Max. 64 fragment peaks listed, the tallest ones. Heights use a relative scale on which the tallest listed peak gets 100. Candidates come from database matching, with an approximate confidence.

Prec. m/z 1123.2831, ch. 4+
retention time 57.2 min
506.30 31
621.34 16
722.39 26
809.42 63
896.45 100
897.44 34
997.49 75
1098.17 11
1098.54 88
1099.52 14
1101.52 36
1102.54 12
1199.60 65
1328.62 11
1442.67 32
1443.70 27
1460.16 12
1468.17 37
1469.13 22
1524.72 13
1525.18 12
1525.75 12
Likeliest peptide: WAEEIQTSRPQTITEQDSNKNSSTAEINETTTSSTDFLAR picked at isotope +3 (50%); else WAEEIQTSRPQTITEQDSNKN(deam)SSTAEINETTTSSTDFLAR picked at isotope +2 (15%); else WAEEIQTSRPQTITEQDSN(deam)KNSSTAEINETTTSSTDFLAR picked at isotope +2 (15%); else something else (20%)
The extra dalton could be deamidation or an isotope peak.
Fragment assignments for the leading candidate: y8 = 896.45, y10 = 1098.54, y9 = 997.49, y11 = 1199.60, y7 = 809.42, b9 = 1101.52, y13 = 1442.67, y4 = 506.30, y6 = 722.39, y5 = 621.34, b19-NH3^2+ = 1099.52, y12 = 1328.62

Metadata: Organism of origin: Homo sapiens. Conditions of this sample: material: aortic valve leaflet; extract: 4 M guanidine hydrochloride extract (core matrisome), deglycosylated. Proteins were digested with trypsin. Instrument used: Q Exactive HF. Fragmentation used: HCD.